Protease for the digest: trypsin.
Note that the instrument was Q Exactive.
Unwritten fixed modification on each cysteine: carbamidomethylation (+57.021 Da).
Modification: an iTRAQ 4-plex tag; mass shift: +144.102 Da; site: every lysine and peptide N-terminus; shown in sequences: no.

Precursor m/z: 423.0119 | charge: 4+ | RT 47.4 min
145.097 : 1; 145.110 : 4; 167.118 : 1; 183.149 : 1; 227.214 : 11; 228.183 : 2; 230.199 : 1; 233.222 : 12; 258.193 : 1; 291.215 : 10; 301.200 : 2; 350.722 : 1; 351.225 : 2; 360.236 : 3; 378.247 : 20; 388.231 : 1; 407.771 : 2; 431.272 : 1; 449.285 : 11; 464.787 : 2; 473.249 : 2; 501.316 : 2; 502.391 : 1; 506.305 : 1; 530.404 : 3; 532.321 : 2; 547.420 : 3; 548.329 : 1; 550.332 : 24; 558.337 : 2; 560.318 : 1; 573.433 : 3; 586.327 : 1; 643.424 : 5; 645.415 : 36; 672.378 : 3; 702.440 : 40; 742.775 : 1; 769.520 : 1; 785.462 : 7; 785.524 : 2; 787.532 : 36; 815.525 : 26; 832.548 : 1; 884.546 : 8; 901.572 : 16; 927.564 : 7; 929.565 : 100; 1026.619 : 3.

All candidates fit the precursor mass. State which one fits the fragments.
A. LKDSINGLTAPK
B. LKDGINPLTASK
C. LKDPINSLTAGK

Result: B, LKDGINPLTASK.

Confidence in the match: near certain, 99%
Peak assignments: tag ion (145.11), a1 (230.20), b1 (258.19), y1 (291.22), y2-H2O (360.24), y2 (378.25), int KD (388.23), y3-H2O (431.27), y3 (449.29), a2 (502.39), y4-H2O (532.32), y4 (550.33), int KDGI (558.34), b3 (645.42), b4 (702.44), a5 (787.53), b5 (815.53), a6 (901.57), b6 (929.57), b7 (1026.62)